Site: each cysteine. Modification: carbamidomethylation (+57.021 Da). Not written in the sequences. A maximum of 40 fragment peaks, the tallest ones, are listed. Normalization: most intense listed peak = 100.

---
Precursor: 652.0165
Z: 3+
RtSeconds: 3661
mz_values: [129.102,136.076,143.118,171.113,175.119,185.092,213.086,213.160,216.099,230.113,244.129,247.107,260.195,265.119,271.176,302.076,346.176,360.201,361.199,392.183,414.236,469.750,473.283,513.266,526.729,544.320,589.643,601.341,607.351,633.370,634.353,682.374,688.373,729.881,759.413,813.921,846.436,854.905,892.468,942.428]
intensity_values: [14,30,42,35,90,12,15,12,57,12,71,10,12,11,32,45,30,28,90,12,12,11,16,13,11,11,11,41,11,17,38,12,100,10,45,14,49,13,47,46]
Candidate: VAPDIKLDQQSASGALANR
Certainty: firm, 99%
Modifications: none
Formula: C82H140N26O29
Monoisotopic mass: 1953.0280 Da
Intensity explained: 51%
Backbone bonds with an ion: 10 of 18
Protein match: GTPase HflX (hflX, A0A3S6QRH2)
Taxon: Liquorilactobacillus hordei
Neutral mass: 1953.028 Da
Residues the ladder does not order: V1-A2, P3-I5, K6-Q10, A17-N18
Peak labels:
m/z 143.118: a2
m/z 171.113: b2
m/z 175.119: y1
m/z 185.092: PD-28 internal
m/z 213.086: PD internal
m/z 216.099: QS internal
m/z 360.201: y3
m/z 473.283: y4
m/z 544.320: y5
m/z 601.341: y6
m/z 682.374: PDIKLD internal
m/z 688.373: y7
m/z 729.881: y14^2
m/z 759.413: y8
m/z 846.436: y9
m/z 892.468: y17^2

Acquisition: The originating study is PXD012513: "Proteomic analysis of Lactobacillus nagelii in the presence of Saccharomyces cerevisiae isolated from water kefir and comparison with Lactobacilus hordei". Sample details: organism: Liquorilactobacillus hordei; strain: TMW 1.1822; material: whole culture cells; treatment: none (single culture); time: 10 hour; medium: water kefir medium. The digesting enzyme was trypsin. MS/MS on Q Exactive HF, fragmentation by HCD.